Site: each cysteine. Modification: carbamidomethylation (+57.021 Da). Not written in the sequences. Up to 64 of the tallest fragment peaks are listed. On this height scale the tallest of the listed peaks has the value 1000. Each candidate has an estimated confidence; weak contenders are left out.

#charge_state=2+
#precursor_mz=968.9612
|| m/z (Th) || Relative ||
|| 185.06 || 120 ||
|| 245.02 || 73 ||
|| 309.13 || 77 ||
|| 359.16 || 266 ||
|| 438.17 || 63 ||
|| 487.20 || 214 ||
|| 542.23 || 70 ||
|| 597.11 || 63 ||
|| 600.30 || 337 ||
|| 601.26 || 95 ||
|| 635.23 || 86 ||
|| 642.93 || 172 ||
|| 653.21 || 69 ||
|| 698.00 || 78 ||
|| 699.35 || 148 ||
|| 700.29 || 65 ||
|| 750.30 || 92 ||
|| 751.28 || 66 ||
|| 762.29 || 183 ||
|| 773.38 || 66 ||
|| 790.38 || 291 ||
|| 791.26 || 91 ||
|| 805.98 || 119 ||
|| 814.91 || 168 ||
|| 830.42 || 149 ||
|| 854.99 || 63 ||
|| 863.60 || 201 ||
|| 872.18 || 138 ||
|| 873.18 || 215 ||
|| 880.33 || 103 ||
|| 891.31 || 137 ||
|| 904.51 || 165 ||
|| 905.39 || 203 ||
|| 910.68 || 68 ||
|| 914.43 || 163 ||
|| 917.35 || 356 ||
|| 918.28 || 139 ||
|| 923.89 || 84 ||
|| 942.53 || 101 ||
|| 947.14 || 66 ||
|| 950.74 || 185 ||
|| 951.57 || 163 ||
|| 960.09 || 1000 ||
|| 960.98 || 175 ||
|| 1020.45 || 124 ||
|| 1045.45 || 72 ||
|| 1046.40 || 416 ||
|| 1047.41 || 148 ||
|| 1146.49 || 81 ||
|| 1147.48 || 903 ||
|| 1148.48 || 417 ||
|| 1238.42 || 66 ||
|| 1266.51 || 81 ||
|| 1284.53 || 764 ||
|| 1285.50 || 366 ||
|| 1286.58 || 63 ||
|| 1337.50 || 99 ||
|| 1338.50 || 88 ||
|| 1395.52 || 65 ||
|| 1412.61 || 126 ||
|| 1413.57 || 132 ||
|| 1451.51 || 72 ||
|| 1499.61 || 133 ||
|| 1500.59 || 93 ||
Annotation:
185.06  y1 +R(+10)
359.16  y3 +SS
487.20  y4 +Q
600.30  y5 +L
699.35  y6 +V
830.42  y7 +M
917.35  y8 +S
1046.40  y9 +E
1147.48  y10 +T
1284.53  y11 +H
642.93  y11++
1412.61  y12 +Q
1499.61  y13 +S
750.30  y13++
814.91  y14++ +E
309.13  b3 +GK(+8)D
438.17  b4 +E
653.21  b6 +SQ
790.38  b7 +H
891.31  b8 +T
1020.45  b9 +E
1238.42  b11 +SM
1337.50  b12 +V
1266.51  y11-H2O
1395.52  y12-NH3
698.00  y12-H2O++
805.98  y14-H2O++
635.23  b6-H2O
773.38  b7-NH3
762.29  a7
960.09  prec-H2O++
601.26  y5 isotope
700.29  y6 isotope
791.26  b7 isotope
918.28  y8 isotope
1047.41  y9 isotope
1148.48  y10 isotope
1285.50  y11 isotope
1338.50  b12 isotope
1413.57  y12 isotope
1500.59  y13 isotope
Putative peptide: GK(+8)DESQHTESMVLQSSR(+10) (confident)
Modifications: a heavy SILAC label on K2 and a heavy SILAC label on R17 | Formula: C64[13C]12H127N19[15N]6O31S | Error: +0.2 ppm | Backbone bonds with an ion: 13 of 16 | Residues the ladder does not order: G1-D3

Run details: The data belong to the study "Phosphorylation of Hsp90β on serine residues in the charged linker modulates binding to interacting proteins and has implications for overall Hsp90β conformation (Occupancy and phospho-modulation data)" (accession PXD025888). Source species: Homo sapiens. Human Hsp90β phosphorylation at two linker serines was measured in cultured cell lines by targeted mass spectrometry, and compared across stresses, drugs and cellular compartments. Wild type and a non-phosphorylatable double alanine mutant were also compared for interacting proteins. Instrument of acquisition: Orbitrap Fusion. The fragment scans are low resolution (about ±0.5 m/z).